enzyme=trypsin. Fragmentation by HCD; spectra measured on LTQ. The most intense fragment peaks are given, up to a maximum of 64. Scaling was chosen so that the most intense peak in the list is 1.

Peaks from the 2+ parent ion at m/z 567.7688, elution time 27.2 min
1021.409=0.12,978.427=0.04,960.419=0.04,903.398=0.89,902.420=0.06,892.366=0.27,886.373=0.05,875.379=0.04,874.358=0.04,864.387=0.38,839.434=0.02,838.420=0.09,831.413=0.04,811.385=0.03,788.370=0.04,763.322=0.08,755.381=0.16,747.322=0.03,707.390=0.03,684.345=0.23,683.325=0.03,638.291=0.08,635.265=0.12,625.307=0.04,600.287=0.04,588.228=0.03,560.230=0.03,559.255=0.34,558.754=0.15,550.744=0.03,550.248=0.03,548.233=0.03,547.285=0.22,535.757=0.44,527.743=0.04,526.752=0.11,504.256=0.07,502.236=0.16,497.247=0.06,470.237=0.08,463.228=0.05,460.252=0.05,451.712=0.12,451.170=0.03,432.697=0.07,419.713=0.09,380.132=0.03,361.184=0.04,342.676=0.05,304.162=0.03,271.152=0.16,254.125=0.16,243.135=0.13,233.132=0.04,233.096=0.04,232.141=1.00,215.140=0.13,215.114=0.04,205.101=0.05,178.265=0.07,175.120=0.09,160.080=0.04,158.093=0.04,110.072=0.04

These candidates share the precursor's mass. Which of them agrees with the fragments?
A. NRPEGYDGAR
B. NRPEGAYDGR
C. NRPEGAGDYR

B, NRPEGAYDGR.

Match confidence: high
Fragment matches:
175.120 y1
232.141 y2
638.291 y6
864.387 y8
432.697 y8^2
271.152 b2
497.247 b4
625.307 b6
788.370 b7
903.398 b8
960.419 b9
158.093 y1-17
215.114 y2-17
502.236 y9-17^2
254.125 b2-17
886.373 b8-17
559.255 precursor-17^2